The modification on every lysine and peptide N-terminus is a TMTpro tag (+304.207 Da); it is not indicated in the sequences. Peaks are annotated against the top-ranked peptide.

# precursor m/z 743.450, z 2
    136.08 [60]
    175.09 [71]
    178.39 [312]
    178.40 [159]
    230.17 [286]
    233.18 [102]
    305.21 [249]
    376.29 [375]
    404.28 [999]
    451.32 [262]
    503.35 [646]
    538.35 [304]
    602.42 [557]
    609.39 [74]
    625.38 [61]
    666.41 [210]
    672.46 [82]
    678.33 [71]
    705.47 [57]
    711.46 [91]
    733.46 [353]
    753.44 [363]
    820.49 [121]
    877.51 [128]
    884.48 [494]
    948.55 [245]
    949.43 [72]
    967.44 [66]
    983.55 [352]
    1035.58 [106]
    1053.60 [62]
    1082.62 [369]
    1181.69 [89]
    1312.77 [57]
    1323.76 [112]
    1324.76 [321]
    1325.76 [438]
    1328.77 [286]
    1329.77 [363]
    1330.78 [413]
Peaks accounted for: {"y1 +K": 451.32, "y2 +S": 538.35, "y3 +A": 609.39, "y4 +G": 666.41, "y5 +S": 753.44, "y6 +M": 884.48, "y7 +V": 983.55, "y8 +V": 1082.62, "b1 +V": 404.28, "b2 +V": 503.35, "b3 +V": 602.42, "b4 +M": 733.46, "b5 +S": 820.49, "b6 +G": 877.51, "b7 +A": 948.55, "b8 +S": 1035.58, "a1": 376.29, "a4": 705.47, "cleaved tag": 305.21}
Call: VVVMSGASK (0.99)
Modifications: only the fixed ones
Molecular formula: C53[13C]14H118N12[15N]4O18S
Theoretical neutral mass: 1484.8882 Da
Intensity explained: 64%
Cleavages seen: 8 of 8
Protein match: Large ribosomal subunit protein uL24m (MRPL40, P36534)
Position in protein: 69-77
Order not fixed by the main ion series: none

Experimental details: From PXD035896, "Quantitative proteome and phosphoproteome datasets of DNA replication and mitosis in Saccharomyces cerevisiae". Species sampled: Saccharomyces cerevisiae. enzyme=trypsin. Fragmentation type: HCD.